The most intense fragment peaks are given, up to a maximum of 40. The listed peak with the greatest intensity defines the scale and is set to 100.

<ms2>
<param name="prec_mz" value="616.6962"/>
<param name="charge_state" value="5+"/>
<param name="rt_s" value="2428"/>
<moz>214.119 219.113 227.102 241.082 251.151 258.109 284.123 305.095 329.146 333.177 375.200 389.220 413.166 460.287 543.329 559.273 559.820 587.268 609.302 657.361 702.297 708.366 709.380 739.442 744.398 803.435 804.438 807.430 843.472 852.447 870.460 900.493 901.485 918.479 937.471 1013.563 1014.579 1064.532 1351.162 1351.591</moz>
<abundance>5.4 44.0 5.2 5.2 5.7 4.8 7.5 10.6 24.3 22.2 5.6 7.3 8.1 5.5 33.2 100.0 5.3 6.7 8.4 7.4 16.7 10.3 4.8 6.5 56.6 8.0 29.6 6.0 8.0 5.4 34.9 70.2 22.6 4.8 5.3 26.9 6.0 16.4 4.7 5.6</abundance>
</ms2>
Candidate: EKDHVVVEGAEEWDDDDKLPTIPEGEK
How sure: 90%
Alternative assignments: nothing close
PTMs: none | Elemental formula: C133H203N33O51 | Theoretical neutral mass: 3078.4306 Da | Precursor error: +4.6 ppm | Share of listed intensity explained: 34% | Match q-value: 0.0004 | Protein: Eukaryotic translation initiation factor 3 subunit C (NIP1, A0A8S8ZJD4) | Protein's organism: Sordaria macrospora | Order not shown by the fragments: E1-V5, E8-A10, E11-L19, P20-I22, P23-E24, G25-K27
Peak annotations: 333.177 is y_3 | 559.273 is y_5 | 870.460 is y_8 | 609.302 is b_5 | 708.366 is b_6 | 807.430 is b_7 | 1064.532 is b_10 | 852.447 is y_8-H2O | 918.479 is b_8-H2O | 258.109 is int. EGA | 284.123 is int. PEG | 413.166 is int. PEGE
Likely interfering peptide: FALGVSNPSALR (2+, m/z 616.34): 219.113 is b_2 | 389.220 is b_4 | 543.329 is y_5 | 744.398 is y_7 | 843.472 is y_8 | 900.493 is y_9

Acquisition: The sample originates from Sordaria macrospora. Sample details: genotype: wild type; medium: SWG medium. Proteolysis was carried out with trypsin. Acquired on Q Exactive HF with HCD.